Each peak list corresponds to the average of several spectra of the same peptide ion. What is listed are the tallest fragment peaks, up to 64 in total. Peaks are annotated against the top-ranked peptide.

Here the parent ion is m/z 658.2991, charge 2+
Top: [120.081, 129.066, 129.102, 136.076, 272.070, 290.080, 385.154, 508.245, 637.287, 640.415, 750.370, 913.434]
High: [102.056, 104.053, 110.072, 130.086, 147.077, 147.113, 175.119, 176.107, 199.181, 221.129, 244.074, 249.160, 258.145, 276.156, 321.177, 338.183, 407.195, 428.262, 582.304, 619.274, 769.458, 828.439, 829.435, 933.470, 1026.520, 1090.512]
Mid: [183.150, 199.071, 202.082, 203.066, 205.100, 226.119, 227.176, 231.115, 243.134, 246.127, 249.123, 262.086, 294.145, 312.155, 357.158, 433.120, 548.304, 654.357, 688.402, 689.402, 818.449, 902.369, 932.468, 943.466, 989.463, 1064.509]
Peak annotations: 147.113 is y1 +K, 276.156 is y2 +E, 407.195 is y3 +M, 508.245 is y4 +T, 637.287 is y5 +E, 750.370 is y6 +I, 913.434 is y7 +Y, 1026.520 is y8 +L, 290.080 is b2 +EC[Carbamidomethyl], 129.102 is y1-H2O, 130.086 is y1-NH3, 258.145 is y2-H2O, 619.274 is y5-H2O, 272.070 is b2-H2O, 385.154 is b3-H2O, 102.056 is a1, 262.086 is a2, 104.053 is M immonium, 136.076 is Y immonium
Plausible peptides:
1) EC[Carbamidomethyl]LYIETMEK | 99%
Elemental formula: C56H90N12O20S2; Calculated monoisotopic mass: 1314.5836 Da; Intensity explained: 44%; Backbone bonds with an ion: 8 of 9; Order not shown by the fragments: E1-C2

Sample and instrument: The sample comes from Escherichia coli. Spectra were acquired by HCD fragmentation.